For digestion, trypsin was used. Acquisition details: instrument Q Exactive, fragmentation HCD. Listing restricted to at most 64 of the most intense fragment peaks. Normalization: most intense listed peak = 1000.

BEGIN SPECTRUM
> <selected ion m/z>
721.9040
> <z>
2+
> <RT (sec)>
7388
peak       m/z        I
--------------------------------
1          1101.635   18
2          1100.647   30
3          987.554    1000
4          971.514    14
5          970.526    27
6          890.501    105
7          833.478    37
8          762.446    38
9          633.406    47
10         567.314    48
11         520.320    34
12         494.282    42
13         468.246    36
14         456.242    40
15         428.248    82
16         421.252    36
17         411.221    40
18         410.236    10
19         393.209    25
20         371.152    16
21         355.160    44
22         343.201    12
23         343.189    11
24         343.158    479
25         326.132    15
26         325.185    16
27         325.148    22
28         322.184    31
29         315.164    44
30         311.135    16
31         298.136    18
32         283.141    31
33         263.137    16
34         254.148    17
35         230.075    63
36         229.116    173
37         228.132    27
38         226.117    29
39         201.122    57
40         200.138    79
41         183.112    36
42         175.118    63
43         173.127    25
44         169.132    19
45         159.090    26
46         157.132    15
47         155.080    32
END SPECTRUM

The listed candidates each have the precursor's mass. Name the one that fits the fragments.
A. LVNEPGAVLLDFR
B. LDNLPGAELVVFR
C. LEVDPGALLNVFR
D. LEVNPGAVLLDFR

(B)

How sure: 99%
Assigned peaks: 987.554 [y9] | 343.158 [b3] | 229.116 [b2] | 890.501 [y8] | 428.248 [a4] | 200.138 [int NL-28] | 175.118 [y1] | 230.075 [int DN] | 201.122 [a2] | 633.406 [y5] | 355.160 [int PGAE] | 315.164 [a3] | 494.282 [y9(2+)] | 456.242 [b4] | 762.446 [y6] | 833.478 [y7] | 421.252 [y3] | 520.320 [y4] | 155.080 [int PG] | 322.184 [y2] | 1100.647 [y10] | 226.117 [int PGA] | 228.132 [int NL] | 970.526 [y9-17] | 325.148 [b3-18] | 325.185 [int NLP] | 326.132 [b3-17]